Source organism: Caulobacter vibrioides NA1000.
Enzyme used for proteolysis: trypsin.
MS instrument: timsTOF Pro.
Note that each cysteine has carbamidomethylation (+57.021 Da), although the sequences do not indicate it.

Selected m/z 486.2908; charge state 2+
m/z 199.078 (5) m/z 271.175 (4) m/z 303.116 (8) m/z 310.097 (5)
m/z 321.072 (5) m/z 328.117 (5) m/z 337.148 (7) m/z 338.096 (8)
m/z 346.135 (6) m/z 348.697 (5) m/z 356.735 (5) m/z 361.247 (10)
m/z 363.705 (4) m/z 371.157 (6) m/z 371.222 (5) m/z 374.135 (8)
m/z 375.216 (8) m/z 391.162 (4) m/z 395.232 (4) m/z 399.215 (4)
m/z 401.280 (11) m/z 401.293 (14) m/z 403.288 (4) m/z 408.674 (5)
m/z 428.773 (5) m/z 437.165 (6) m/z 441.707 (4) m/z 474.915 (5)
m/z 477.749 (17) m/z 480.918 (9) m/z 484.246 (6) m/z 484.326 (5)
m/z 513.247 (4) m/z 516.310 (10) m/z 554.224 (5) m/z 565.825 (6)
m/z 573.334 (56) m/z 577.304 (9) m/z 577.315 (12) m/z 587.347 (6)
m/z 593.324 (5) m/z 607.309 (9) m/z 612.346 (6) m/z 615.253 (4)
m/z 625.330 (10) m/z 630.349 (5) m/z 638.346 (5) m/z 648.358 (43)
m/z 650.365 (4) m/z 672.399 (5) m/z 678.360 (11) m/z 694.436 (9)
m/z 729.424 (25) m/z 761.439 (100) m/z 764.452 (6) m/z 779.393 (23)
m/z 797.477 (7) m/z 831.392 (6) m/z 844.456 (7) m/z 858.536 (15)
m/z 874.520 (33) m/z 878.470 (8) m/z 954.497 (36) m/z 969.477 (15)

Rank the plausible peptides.
1. PIIAESTLK, 99%

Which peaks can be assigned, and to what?
361.247 y3 | 577.315 y5 | 648.358 y6 | 761.439 y7 | 874.520 y8 | 630.349 y6-H2O | 593.324 b6-H2O

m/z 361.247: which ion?
You are looking at y3 at m/z 361.247, which corresponds to the last 3 residues (TLK), charge 1+.

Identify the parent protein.
histidine kinase (CCNA_01846, A0A0H3C988), residues 335 to 343.

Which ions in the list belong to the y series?
y3, y5, y6, y7 and y8.